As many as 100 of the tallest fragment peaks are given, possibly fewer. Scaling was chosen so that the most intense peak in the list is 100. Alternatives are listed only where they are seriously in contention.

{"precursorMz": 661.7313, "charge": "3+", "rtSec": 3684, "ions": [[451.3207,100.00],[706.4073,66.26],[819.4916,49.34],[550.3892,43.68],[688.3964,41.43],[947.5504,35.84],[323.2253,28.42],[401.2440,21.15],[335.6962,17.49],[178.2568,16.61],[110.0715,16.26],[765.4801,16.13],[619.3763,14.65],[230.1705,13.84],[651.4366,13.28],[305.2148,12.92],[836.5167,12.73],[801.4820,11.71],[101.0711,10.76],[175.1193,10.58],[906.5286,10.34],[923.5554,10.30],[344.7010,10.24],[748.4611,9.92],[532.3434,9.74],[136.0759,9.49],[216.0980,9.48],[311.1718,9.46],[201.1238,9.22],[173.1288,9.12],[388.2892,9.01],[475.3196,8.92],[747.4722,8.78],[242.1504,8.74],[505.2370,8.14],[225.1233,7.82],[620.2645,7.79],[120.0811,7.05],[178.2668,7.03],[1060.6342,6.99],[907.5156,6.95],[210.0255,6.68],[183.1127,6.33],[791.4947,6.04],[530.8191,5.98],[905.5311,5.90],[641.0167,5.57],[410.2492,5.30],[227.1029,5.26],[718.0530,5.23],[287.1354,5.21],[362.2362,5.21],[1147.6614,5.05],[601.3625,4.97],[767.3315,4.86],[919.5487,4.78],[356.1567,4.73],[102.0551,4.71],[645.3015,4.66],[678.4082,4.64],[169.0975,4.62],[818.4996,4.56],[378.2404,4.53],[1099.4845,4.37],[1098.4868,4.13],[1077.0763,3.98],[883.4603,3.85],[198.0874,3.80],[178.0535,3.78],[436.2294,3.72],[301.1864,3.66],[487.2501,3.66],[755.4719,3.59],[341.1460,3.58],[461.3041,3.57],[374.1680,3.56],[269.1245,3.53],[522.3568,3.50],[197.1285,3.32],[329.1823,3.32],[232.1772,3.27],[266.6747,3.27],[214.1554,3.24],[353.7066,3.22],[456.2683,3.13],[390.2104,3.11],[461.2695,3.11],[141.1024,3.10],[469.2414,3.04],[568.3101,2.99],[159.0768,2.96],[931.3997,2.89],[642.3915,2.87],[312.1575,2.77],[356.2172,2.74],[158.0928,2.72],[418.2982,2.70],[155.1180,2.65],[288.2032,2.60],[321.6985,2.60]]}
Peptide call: (tmtpro)-GLGSSIQLSANTVK(tmtpro)
Confidence: confident
Mods: a TMTpro tag on the N-terminus and a TMTpro tag on K14
Formula: C74[13C]14H153N19[15N]4O27
Calculated monoisotopic mass: 1982.1657 Da
Precursor error: +3.2 ppm
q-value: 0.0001
From protein: Adhesion G protein-coupled receptor L2 (Adgrl2, Q8JZZ7)
Residues: 696-709
Taxon: Mus musculus
Precursor neutral mass: 1982.172 Da
Order not shown by the fragments: none
Peak assignments: 101.07 (immonium Q) | 159.08 (internal-SA) | 173.13 (internal-SI-CO) | 183.11 (internal-SI-H2O) | 198.09 (internal-NT-H2O) | 201.12 (internal-SI) | 214.16 (internal-IQ-CO) | 216.10 (internal-NT) | 242.15 (internal-IQ) | 269.12 (internal-ANT-H2O) | 287.14 (internal-ANT) | 305.21 (cleaved tag) | 311.17 (internal-SIQ-H2O) | 329.18 (internal-SIQ) | 362.24 (b1) | 374.17 (internal-SANT) | 410.25 (y5-NH3++) | 451.32 (y1) | 475.32 (b2) | 532.34 (b3) | 550.39 (y2) | 601.36 (b4-H2O) | 619.38 (b4) | 651.44 (y3) | 678.41 (a5) | 688.40 (b5-H2O) | 706.41 (b5) | 747.47 (y4-H2O) | 765.48 (y4) | 791.49 (a6) | 801.48 (b6-H2O) | 818.50 (y5-H2O) | 819.49 (b6) | 836.52 (y5) | 905.53 (y6-H2O) | 906.53 (y6-NH3) | 919.55 (a7) | 923.56 (y6) | 947.55 (b7) | 1060.63 (b8) | 1147.66 (b9)

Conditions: Derived from Mus musculus. The sample: material: heart. Digestion protease: trypsin. MS2 spectra: HCD, acquired on Orbitrap Fusion Lumos.